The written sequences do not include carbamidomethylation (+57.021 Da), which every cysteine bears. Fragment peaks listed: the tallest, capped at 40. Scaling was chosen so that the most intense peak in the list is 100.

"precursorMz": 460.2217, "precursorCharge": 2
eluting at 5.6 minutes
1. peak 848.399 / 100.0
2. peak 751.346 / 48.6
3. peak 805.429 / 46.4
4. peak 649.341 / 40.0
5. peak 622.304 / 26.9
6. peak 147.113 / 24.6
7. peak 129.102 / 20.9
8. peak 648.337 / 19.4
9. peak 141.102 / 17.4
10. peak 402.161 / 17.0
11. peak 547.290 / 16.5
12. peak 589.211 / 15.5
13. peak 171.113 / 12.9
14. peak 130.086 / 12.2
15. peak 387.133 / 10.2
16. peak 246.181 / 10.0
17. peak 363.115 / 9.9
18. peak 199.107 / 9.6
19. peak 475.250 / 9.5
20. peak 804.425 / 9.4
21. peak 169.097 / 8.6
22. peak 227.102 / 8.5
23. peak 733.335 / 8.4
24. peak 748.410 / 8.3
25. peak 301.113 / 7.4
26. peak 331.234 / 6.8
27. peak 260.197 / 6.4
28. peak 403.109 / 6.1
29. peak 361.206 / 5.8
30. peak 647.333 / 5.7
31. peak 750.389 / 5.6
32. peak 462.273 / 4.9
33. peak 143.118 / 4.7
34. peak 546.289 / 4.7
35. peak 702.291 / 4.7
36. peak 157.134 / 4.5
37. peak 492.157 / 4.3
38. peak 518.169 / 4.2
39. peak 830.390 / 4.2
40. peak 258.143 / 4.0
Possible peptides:
  APECMALK (confidence 0.99)
Mods: only the fixed ones; Theoretical neutral mass: 918.4303 Da; Precursor neutral mass: 918.429 Da
Peak assignments: 848.399: y7; 751.346: y6; 622.304: y5; 147.113: y1; 129.102: y1-H2O; 141.102: a2; 589.211: b5; 130.086: y1-NH3; 387.133: internal-PEC; 363.115: internal-CMA; 199.107: internal-PE-CO; 169.097: b2; 227.102: internal-PE; 733.335: y6-H2O; 331.234: y3; 260.197: y2; 462.273: y4; 702.291: internal-PECMAL; 492.157: internal-ECMA; 518.169: internal-PECM; 830.390: y7-H2O

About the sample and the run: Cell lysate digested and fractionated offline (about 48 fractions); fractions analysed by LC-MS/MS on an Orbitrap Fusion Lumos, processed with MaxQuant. Protease used: trypsin. The instrument used was Orbitrap Fusion Lumos.